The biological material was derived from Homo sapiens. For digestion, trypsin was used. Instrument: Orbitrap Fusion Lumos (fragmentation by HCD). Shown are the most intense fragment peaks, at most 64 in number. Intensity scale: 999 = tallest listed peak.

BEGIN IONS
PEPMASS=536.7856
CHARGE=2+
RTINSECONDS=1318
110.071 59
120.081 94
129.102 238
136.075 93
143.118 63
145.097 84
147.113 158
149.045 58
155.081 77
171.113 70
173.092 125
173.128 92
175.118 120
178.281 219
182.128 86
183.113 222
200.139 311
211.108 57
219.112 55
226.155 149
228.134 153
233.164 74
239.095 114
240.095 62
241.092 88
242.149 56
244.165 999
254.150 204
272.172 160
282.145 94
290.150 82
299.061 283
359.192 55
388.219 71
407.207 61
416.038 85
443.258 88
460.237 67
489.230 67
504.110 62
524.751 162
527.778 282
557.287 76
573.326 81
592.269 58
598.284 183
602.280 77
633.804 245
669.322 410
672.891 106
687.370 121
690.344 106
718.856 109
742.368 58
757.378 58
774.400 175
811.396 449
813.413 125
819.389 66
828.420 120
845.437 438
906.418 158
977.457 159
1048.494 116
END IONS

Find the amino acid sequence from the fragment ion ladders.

With a charge of 2+, the precursor at m/z 536.7856 amounts to 1071.557 Da as a neutral molecule.

Starting from water plus a proton (19.018), the y series reads from the C-terminus:
y1 147.113: +128.095 = K
y2 244.165: +97.052 = P
y3 359.192: +115.027 = D
y4 460.237: +101.045 = T
y5 573.326: +113.089 = L/I
y6 687.370: +114.044 = N
y7 774.400: +87.030 = S
y8 845.437: +71.037 = A
MH+ exceeds the last y ion by 227.13, corresponding to a gap consistent with A + R, or L/I + N, or Q + V

Result: [gap 227.13]ASNLTDPK, incomplete where a mass is shown. Mass does not tell L from I, so L stands for either.

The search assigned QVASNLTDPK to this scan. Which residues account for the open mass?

227.13 = QV (calculated 227.127)
Its calculated mass is 1071.556 Da, and the precursor gives 1071.557.

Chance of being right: 99%
Peak identities: 129.10 -> y1-H2O | 147.11 -> y1 | 200.14 -> a2 | 211.11 -> b2-NH3 | 226.16 -> y2-H2O | 228.13 -> b2 | 244.17 -> y2 | 282.15 -> b3-NH3 | 359.19 -> y3 | 460.24 -> y4 | 527.78 -> parent-H2O(2+) | 573.33 -> y5 | 687.37 -> y6 | 757.38 -> y7-NH3 | 774.40 -> y7 | 811.40 -> b8-H2O | 845.44 -> y8